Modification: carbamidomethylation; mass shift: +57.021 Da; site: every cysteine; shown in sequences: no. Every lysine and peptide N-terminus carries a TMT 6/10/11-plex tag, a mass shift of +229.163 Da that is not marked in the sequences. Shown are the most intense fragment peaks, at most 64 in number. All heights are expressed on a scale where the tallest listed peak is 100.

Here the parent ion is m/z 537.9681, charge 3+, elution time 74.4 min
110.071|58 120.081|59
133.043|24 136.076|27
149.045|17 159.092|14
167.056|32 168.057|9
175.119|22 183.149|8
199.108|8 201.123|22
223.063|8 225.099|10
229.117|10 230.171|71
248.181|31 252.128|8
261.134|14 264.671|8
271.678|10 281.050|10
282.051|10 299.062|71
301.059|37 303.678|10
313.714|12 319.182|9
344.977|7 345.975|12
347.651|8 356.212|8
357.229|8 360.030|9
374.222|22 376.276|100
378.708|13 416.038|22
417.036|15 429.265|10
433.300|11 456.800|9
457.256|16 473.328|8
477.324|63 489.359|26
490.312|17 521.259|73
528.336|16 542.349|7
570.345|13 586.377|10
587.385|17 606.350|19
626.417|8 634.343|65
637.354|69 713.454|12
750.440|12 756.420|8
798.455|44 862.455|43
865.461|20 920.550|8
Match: GSM(ox)ILDICTK
Certainty: 99%
Other possibilities: -
Modified residues: oxidation on M3
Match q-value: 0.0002
From protein: Complement C3 (C3, Q2UVX4)
Location: 1381-1390
Taxon: Bos taurus
Precursor neutral mass: 1610.882 Da
Stretches of unproven order: G1-S2
Peaks accounted for:
* 133.04 = C(cam) immonium
* 230.17 = whole tag
* 319.18 = y3 2+
* 356.21 = b2-H2O
* 374.22 = b2
* 376.28 = y1
* 477.32 = y2
* 521.26 = b3
* 570.35 = b4-CH4SO
* 606.35 = a4
* 634.34 = b4
* 637.35 = y3
* 750.44 = y4
* 798.46 = b6-CH4SO
* 862.46 = b6
* 865.46 = y5

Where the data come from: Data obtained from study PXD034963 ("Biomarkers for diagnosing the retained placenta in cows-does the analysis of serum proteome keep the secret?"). The sample comes from Bos taurus. Experimental condition: material: serum; time: 12-24 h after calving; mixed groups: retained placenta and physiologic puerperium samples plus pooled internal standard. The digesting enzyme was trypsin. Instrument | Q Exactive.